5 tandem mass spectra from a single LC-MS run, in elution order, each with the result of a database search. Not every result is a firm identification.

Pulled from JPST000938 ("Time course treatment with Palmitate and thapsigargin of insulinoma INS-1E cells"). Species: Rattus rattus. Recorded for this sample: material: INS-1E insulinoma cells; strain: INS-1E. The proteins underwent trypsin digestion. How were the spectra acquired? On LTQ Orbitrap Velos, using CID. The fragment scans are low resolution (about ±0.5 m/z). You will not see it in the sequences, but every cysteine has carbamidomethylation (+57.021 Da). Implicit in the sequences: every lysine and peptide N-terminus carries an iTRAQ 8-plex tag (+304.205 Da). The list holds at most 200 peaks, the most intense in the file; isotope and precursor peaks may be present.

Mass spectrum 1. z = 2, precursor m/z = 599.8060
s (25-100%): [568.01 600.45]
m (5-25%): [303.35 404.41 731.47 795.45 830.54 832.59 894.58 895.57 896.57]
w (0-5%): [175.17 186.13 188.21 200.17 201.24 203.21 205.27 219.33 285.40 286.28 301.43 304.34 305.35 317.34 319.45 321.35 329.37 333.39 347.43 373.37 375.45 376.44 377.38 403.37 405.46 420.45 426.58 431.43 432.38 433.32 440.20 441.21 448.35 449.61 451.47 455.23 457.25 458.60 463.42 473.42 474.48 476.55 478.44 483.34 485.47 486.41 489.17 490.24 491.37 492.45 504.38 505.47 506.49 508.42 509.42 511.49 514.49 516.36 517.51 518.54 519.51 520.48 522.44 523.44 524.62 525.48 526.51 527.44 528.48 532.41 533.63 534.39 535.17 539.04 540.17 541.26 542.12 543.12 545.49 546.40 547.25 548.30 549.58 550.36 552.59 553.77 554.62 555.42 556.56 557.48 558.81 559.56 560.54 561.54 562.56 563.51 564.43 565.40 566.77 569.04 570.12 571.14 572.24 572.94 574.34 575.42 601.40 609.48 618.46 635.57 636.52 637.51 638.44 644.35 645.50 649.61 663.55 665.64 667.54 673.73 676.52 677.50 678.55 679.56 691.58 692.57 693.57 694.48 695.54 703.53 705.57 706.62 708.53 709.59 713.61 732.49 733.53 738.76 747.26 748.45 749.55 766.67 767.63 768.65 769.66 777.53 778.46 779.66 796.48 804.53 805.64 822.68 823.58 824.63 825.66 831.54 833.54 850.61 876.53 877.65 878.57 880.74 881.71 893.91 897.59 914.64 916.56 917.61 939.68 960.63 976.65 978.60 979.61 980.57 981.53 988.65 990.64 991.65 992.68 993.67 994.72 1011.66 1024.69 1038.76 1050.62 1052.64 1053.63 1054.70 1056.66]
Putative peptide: VSM(ox)EEQR (55%) or none of these (45%)
Ion assignments: 303.35: y2, 376.44: a1, 404.41: b1, 405.46: b1 isotope, 432.38: y3, 433.32: y3 isotope, 491.37: b2, 492.45: b2 isotope, 767.63: b4, 768.65: b4 isotope, 795.45: y6, 796.48: y6 isotope, 896.57: b5, 897.59: b5 isotope

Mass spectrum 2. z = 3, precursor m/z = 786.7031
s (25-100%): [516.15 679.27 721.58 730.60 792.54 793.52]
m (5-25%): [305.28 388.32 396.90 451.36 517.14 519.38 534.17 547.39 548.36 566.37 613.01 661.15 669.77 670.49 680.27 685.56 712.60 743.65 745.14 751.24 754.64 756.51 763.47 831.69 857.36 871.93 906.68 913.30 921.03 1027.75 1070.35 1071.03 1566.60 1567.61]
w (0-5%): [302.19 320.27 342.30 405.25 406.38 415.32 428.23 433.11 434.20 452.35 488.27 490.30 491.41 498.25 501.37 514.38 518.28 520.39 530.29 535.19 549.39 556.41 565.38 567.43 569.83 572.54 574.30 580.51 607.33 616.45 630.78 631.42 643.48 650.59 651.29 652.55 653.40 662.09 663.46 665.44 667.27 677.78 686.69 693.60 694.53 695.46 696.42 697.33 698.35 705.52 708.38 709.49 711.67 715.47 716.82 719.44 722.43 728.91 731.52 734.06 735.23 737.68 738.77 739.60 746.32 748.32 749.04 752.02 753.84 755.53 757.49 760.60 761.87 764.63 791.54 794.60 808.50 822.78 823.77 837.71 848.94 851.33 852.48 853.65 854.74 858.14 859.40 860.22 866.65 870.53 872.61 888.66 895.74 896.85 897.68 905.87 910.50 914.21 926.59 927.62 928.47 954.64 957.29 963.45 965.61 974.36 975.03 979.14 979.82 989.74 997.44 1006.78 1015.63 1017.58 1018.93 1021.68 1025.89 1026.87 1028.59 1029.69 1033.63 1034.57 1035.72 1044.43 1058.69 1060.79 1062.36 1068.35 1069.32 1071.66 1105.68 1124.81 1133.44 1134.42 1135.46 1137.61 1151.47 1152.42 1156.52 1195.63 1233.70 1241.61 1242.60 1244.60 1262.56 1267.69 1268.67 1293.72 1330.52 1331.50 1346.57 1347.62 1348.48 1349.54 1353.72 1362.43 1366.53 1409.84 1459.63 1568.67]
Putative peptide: no peptide assigned

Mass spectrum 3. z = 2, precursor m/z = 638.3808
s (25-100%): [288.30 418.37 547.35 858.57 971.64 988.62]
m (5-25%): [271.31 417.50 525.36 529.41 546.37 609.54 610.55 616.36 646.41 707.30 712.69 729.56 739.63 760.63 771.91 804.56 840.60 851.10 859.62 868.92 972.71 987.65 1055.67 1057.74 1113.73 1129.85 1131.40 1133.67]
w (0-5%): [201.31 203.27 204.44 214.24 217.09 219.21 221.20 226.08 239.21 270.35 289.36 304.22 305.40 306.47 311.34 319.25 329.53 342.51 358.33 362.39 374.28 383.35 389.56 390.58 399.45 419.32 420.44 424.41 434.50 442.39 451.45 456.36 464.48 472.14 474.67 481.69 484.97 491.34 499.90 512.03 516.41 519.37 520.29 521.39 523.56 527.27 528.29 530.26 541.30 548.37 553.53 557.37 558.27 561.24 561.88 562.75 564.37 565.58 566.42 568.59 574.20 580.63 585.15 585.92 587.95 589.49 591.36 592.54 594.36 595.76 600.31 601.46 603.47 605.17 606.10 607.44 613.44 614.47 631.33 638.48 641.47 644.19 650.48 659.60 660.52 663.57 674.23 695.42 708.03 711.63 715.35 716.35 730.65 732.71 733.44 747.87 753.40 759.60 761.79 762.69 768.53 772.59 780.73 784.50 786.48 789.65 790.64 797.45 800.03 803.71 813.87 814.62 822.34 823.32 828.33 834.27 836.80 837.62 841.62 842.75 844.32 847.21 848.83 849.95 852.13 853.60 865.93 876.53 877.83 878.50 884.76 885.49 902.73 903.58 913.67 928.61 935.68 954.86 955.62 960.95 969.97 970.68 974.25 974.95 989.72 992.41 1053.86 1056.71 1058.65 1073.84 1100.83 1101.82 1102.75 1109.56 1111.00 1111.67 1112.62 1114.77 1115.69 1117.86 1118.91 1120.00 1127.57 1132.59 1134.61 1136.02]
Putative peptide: IEVNVELR (85%) or none of these (15%)
Modified residues: only the fixed ones
Error: -2.4 ppm
Ion assignments: 271.31: y2-NH3, 288.30: y2, 417.50: y3, 418.37: b1, 419.32: b1 isotope, 516.41: y4, 529.41: b2-H2O, 530.26: b2-H2O isotope, 547.35: b2, 548.37: b2 isotope, 613.44: y5-NH3, 614.47: y5-NH3 isotope, 646.41: b3, 729.56: y6, 730.65: y6 isotope, 760.63: b4, 761.79: b4 isotope, 840.60: y7-H2O, 858.57: y7, 859.62: b5, 970.68: b6-H2O, 971.64: b6-NH3, 972.71: b6-NH3 isotope, 988.62: b6, 989.72: b6 isotope, 1101.82: b7, 1102.75: b7 isotope

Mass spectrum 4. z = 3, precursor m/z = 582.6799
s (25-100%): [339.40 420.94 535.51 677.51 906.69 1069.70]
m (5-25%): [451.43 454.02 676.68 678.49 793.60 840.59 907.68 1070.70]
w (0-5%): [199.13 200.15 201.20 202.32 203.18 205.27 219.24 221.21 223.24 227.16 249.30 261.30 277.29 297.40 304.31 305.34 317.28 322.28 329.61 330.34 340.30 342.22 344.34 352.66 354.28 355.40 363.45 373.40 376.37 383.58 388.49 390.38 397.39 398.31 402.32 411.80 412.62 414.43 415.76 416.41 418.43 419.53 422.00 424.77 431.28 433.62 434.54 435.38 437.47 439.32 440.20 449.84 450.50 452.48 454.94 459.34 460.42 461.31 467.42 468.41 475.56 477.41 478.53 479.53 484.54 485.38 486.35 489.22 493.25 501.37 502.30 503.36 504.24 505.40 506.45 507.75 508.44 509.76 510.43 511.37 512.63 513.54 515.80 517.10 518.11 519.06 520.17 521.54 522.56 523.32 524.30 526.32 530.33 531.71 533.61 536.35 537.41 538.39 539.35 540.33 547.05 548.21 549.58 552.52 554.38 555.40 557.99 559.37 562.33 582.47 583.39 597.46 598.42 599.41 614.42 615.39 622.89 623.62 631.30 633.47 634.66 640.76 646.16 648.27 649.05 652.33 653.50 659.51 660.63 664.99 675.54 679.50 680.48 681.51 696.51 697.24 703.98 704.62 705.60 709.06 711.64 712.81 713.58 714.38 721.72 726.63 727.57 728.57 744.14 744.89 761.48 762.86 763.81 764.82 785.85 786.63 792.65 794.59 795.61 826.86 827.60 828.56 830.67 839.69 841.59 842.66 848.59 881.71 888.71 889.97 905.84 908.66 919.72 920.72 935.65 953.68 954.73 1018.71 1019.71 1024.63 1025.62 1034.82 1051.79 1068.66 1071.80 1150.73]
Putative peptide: LFDLLYPEK (95%)
Modified residues: only the fixed ones
Error: -2.6 ppm
Ion assignments: 339.40: y3++, 397.39: b4++, 420.94: y4++, 451.43: y1, 452.48: y1 isotope, 454.02: b5++, 535.51: b6++, 677.51: y3, 678.49: y3 isotope, 680.48: b3, 681.51: b3 isotope, 793.60: b4, 794.59: b4 isotope, 840.59: y4, 841.59: y4 isotope, 906.69: b5, 907.68: b5 isotope, 1069.70: b6, 1070.70: b6 isotope

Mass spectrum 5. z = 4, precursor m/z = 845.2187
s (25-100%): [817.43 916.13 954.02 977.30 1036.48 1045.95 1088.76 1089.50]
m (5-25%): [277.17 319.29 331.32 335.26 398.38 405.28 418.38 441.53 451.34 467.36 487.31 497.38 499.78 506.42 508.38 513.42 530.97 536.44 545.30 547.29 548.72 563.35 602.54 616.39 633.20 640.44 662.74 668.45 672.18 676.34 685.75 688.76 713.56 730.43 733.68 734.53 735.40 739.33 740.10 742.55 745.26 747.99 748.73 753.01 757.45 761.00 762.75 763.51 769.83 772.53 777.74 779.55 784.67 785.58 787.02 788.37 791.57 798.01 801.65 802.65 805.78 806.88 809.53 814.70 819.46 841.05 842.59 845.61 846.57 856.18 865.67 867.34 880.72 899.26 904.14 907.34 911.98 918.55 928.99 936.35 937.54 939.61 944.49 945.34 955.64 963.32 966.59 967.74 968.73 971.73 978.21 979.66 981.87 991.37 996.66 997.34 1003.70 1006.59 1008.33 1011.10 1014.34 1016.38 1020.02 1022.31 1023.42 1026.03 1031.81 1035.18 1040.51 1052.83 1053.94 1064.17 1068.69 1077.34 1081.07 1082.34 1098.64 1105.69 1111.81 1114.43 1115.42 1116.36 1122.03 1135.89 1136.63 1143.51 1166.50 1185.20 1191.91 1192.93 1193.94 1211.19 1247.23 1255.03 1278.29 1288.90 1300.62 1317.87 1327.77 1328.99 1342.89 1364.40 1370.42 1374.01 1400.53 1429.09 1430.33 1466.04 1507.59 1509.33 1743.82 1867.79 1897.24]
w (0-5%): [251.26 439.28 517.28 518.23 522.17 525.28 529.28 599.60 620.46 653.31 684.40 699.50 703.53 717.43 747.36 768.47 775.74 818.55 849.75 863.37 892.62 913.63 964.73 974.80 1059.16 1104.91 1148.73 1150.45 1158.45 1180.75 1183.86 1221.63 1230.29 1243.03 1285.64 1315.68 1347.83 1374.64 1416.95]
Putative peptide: none found